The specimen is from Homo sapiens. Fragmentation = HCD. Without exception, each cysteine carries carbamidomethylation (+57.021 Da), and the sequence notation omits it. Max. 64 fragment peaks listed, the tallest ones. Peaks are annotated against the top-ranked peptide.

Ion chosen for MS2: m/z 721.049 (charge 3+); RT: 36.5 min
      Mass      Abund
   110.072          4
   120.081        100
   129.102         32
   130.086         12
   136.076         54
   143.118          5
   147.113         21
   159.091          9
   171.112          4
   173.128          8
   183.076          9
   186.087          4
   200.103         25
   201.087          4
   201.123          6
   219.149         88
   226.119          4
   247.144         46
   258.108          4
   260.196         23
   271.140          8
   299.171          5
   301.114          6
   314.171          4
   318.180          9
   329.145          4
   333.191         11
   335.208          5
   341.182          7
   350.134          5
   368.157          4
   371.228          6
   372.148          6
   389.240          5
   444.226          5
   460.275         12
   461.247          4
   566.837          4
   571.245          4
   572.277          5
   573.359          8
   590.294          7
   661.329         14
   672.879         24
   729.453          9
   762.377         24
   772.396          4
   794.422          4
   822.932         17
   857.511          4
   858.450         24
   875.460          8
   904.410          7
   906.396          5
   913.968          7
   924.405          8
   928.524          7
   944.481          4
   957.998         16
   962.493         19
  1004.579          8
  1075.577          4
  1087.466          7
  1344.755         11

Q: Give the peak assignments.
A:
- 120.081: immonium F
- 129.102: y1-H2O
- 130.086: y1-NH3
- 143.118: int VA-CO
- 147.113: y1
- 171.112: int VA
- 183.076: int AE-H2O
- 186.087: int QG
- 200.103: int AQ
- 201.087: int AE
- 219.149: a2
- 247.144: b2
- 260.196: y2
- 271.140: int AQA
- 299.171: int VAQ
- 301.114: int GGAD
- 314.171: int IAE
- 318.180: b3
- 341.182: int PDK
- 371.228: y3-H2O
- 389.240: y3
- 460.275: y4
- 461.247: int KFQG
- 566.837: y10++
- 573.359: y5
- 672.879: y12++
- 729.453: y7
- 794.422: y15++
- 822.932: y16++
- 857.511: y8
- 858.450: y17++
- 913.968: y18-NH3++
- 957.998: y19++
- 1004.579: y9
- 1344.755: y12

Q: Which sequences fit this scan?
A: FVAQAGGADPDKFQGVIAELK
Confidence: confident

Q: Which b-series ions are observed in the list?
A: b2 and b3.